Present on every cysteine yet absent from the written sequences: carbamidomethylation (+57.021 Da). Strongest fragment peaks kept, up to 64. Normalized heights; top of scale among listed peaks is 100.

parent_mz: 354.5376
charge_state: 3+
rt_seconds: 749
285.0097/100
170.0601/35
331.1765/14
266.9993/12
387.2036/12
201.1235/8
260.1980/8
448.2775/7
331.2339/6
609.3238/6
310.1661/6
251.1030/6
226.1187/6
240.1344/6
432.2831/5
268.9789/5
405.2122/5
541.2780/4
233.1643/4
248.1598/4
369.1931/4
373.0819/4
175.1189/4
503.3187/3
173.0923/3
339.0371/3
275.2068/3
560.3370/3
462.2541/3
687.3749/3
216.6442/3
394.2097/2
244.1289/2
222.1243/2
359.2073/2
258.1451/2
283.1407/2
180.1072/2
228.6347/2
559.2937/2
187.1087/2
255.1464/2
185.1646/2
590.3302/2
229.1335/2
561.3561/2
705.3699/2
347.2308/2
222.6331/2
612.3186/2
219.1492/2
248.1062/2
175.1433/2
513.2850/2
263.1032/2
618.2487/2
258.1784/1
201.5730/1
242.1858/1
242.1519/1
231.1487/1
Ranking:
1) EKFPGATAIK (prob. 99%)
Modifications: none | Elemental formula: C49H80N12O14 | Precursor error: -0.7 ppm | Explained intensity: 18% | Cleavages seen: 7 of 9 | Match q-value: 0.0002 | Residues whose order the peaks leave open: E1-K2, I9-K10
Peak identities:
* 260.1980 = y2
* 331.2339 = y3
* 432.2831 = y4
* 216.6442 = y4++
* 503.3187 = y5
* 560.3370 = y6
* 258.1451 = b2
* 405.2122 = b3
* 559.2937 = b5
* 242.1858 = y2-H2O
* 240.1344 = b2-H2O
* 387.2036 = b3-H2O
* 541.2780 = b5-H2O
* 612.3186 = b6-H2O

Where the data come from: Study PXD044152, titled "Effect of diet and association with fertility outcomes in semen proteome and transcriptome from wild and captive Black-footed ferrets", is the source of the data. Origin (species): Mustela nigripes. Semen pellets lysed in RIPA buffer with protease/phosphatase inhibitors; S-Trap tryptic digestion; C18 nanoLC (60 min) on Orbitrap Exploris 480, data-dependent top-30 HCD acquisition; label-free quantification with MSFragger/IonQuant. Peptides were generated by digestion with trypsin.